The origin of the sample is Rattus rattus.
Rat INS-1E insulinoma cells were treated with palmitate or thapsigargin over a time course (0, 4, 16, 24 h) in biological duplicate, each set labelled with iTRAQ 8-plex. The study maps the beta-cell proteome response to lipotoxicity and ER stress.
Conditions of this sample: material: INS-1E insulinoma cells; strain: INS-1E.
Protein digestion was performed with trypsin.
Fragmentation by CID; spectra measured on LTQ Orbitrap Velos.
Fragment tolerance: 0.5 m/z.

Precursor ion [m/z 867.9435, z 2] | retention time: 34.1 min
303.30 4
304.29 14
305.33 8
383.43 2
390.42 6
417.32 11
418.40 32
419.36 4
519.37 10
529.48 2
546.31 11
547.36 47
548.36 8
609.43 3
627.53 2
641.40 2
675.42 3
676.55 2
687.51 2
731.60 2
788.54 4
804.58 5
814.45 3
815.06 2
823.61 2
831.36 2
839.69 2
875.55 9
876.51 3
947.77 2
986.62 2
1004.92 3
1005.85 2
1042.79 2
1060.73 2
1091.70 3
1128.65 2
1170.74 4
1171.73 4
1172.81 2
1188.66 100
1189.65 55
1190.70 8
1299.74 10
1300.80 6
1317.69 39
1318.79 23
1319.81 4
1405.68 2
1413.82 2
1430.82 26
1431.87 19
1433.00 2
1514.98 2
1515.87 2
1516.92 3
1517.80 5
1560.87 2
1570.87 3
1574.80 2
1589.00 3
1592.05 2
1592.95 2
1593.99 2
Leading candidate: (itraq8)-LEPSESLEENQR, very strong, 99%
Elemental formula: C65[13C]7H119N20[15N]O28
Precursor mass error: -0.8 ppm
Explained intensity: 62%
Cleavages seen: 10 of 11
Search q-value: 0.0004
Protein: Neurofibromin (Nf1, P97526)
Neutral mass: 1733.872 Da
Stretches of unproven order: S4-E5
Peak identities:
ion	m/z
y2	303.30
a1	390.42
y3	417.32
b1	418.40
b1 isotope	419.36
a2	519.37
y4	546.31
b2	547.36
b2 isotope	548.36
y5	675.42
y6	788.54
y7	875.55
y7 isotope	876.51
y8-H2O	986.62
b7	1060.73
y9	1091.70
y10-H2O	1170.74
b8-H2O	1171.73
b8-H2O isotope	1172.81
y10	1188.66
y11-H2O	1299.74
y11	1317.69
b9	1318.79
b9 isotope	1319.81
b11	1560.87